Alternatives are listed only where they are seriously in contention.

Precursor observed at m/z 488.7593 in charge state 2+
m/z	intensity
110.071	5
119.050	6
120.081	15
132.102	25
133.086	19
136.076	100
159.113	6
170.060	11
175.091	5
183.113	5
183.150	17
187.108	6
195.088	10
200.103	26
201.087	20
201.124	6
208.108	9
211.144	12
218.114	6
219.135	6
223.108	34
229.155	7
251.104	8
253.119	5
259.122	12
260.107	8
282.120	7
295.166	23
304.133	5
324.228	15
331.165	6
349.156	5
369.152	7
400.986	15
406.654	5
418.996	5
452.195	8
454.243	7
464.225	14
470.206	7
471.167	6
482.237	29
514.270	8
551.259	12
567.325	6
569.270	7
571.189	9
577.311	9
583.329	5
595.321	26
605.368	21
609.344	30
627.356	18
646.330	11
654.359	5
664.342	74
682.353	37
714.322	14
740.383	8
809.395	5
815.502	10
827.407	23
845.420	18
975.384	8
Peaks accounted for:
immonium Y	136.08
b(7)-H2O	664.34
b(7)	682.35
internal-SY-CO	223.11
b(5)	482.24
b(6)	595.32
y(1)	132.10
b(8)-H2O	827.41
y(2)	295.17
b(8)	845.42
b(5)-H2O	464.23
b(2)	195.09
b(6)-H2O	577.31
internal-SY	251.10
b(3)	282.12
a(5)	454.24
b(4)	369.15
internal-SL	201.12
a(6)	567.33
internal-SL-H2O	183.11
immonium H	110.07
a(7)	654.36
First choice: GHSSLISYL
Certainty: almost certain, 99%
Other candidates: none found
Modified residues: none; Monoisotopic mass: 975.5025 Da; Intensity explained: 52%; Cleavages seen: 7 of 8; Source protein: Transcription factor HIVEP2 (HIVEP2, P31629); Protein positions: 1964-1972; Organism: Homo sapiens; Precursor neutral mass: 975.504 Da; Order not fixed by the main ion series: G1-H2
Probably co-isolated: MATPLLMQA, charge 2, m/z 488.25; its peaks: y(2) 218.11, b(3) 304.13, y(3) 349.16, b(5) 514.27, b(6) 627.36

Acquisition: Sample: Homo sapiens. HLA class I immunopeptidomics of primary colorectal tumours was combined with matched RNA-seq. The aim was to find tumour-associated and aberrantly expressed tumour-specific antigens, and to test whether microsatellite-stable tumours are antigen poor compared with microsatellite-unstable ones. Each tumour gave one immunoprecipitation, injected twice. Experimental condition: material: primary tumor tissue (colon); clinical group: colorectal adenocarcinoma; extract: HLA class I peptides (W6/32 immunoprecipitation). No protease was added before measurement. Mass spectrometer: Orbitrap Ascend.